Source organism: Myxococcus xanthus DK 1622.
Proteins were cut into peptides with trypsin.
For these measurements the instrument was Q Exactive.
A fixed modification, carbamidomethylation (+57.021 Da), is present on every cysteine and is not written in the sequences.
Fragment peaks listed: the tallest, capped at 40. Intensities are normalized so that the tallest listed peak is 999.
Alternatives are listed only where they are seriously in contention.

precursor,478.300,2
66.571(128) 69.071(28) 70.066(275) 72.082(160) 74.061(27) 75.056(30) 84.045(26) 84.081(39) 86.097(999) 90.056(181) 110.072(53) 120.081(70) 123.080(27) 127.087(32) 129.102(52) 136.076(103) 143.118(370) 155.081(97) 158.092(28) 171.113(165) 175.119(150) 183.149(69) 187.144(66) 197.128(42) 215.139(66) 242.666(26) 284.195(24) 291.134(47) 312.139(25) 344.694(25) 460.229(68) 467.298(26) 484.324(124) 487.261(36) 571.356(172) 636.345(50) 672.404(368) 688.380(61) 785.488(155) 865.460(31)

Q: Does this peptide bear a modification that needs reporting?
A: No, nothing to report.

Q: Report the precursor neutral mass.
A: The value is 954.585 Da, the product of (m/z − 1.00728) and 2.

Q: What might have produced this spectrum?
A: GIITSPLVR (0.99)

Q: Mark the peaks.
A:
m/z 175.119: y1 +R
m/z 484.324: y4 +PLV
m/z 242.666: y4^2+
m/z 571.356: y5 +S
m/z 672.404: y6 +T
m/z 785.488: y7 +I
m/z 171.113: b2 +GI
m/z 284.195: b3 +I
m/z 158.092: y1-NH3
m/z 467.298: y4-NH3
m/z 143.118: a2
m/z 187.144: int. IT-CO
m/z 197.128: int. IT-H2O
m/z 215.139: int. IT
m/z 70.066: P immonium
m/z 72.082: V immonium
m/z 74.061: T immonium
m/z 86.097: L/I immonium

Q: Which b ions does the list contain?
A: b2 and b3.

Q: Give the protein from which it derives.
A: Phosphoglycerate mutase family protein (MXAN_4780, Q1D331), residues 52 to 60.

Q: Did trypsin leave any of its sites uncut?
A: Count: 0.